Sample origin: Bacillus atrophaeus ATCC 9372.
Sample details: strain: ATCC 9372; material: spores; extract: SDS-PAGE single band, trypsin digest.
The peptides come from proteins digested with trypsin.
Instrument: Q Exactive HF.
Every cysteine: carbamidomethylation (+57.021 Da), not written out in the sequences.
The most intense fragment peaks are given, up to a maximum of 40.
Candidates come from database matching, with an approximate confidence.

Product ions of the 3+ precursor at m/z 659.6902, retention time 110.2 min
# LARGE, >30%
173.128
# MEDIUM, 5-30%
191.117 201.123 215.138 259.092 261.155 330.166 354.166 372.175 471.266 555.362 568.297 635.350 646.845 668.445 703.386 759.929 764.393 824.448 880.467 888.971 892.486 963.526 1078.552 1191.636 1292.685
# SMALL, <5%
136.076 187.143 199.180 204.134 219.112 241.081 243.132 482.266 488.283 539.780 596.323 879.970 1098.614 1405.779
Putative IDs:
* TVEELITLDAKEFNLGGK [firm, 99%]
Precursor error: +1.1 ppm; Intensity explained: 89%; Cleavages seen: 14 of 17; Neutral mass: 1976.049 Da; Residues whose order the peaks leave open: T1-V2, N14-L15, G17-K18
Peaks accounted for: 173.128: a2; 1292.685: y12; 201.123: b2; 1078.552: y10; 646.845: y12++; 888.971: y16++; 259.092: int(EE); 372.175: int(EEL); 703.386: y13++; 1191.636: y11; 963.526: y9; 764.393: y7; 261.155: y3; 759.929: y14++; 892.486: y8; 824.448: y15++; 215.138: int(IT); 354.166: int(EEL-H2O); 635.350: y6; 880.467: y16-H2O++ isotope; 330.166: b3; 596.323: y11++; 482.266: y9++; 539.780: y10++; 243.132: int(EL); 1405.779: y13; 879.970: y16-H2O++; 187.143: int(IT-CO); 488.283: y5; 241.081: int(EE-H2O); 204.134: y2